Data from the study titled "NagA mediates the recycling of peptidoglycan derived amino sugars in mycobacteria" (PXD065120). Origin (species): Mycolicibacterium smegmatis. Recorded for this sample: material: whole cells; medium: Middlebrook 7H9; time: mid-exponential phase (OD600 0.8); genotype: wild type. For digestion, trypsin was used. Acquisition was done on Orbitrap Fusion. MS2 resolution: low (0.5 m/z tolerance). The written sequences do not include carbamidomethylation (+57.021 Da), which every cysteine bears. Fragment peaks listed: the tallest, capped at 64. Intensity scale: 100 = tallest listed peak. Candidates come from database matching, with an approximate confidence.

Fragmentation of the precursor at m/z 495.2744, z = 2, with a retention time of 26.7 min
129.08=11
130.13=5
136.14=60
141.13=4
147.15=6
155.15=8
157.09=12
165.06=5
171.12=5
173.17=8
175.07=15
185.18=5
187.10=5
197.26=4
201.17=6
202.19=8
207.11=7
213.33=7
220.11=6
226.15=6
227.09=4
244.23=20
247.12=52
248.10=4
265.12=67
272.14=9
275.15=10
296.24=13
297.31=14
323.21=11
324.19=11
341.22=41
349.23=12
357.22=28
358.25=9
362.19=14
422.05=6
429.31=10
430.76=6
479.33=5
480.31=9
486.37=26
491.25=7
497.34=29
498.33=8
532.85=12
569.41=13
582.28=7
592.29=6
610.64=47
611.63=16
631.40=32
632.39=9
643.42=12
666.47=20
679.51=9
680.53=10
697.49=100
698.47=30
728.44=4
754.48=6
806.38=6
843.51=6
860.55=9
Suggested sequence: EYSLRPPK
Assignment confidence: very strong
Molecular formula: C45H72N12O13
Calculated mass: 988.5342 Da
Mass error: +0.1 ppm
From protein: Proteasome-associated ATPase (mpa, A0QZ54)
Taxon: Mycolicibacterium smegmatis
Neutral mass: 988.534 Da
Fragment matches:
mz,ion
129.08,y1-H2O
136.14,imm(Y)
147.15,y1
226.15,y2-H2O
244.23,y2
265.12,a2
275.15,b2-H2O
323.21,y3-H2O
324.19,y3-NH3
341.22,y3
349.23,y6^2+
362.19,b3-H2O
430.76,y7^2+
479.33,y4-H2O
480.31,y4-NH3
486.37,parent-H2O^2+
497.34,y4
498.33,y4 iso1
610.64,y5
611.63,y5 iso1
631.40,b5-H2O
679.51,y6-H2O
697.49,y6
698.47,y6 iso1
728.44,b6-H2O
860.55,y7